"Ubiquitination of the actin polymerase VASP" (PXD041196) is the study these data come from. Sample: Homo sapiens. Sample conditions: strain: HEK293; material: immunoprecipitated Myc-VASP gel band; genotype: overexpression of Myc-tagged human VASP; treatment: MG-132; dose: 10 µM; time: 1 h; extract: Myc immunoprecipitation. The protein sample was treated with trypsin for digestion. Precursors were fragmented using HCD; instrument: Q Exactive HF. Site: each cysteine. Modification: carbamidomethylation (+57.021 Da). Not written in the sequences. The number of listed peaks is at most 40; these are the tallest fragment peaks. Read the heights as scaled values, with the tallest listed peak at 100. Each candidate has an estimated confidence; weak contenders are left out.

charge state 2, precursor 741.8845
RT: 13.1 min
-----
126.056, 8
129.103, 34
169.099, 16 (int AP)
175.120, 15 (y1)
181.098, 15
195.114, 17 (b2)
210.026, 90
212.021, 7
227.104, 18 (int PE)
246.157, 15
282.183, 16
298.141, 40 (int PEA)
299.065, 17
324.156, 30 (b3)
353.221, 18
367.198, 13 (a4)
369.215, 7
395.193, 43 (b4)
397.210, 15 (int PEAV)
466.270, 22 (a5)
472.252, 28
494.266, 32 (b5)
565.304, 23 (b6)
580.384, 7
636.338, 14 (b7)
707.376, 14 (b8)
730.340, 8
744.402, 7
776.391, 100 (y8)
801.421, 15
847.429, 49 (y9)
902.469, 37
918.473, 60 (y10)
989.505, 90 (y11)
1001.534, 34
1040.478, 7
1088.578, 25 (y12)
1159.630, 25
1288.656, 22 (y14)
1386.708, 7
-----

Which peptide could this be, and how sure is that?
PPEAVAAAPAGTTSSR
Confidence in the match: 99%
Close rivals: n/a

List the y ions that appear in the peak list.
y1, y8, y9, y10, y11, y12 and y14.

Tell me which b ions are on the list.
b2, b3, b4, b5, b6, b7 and b8.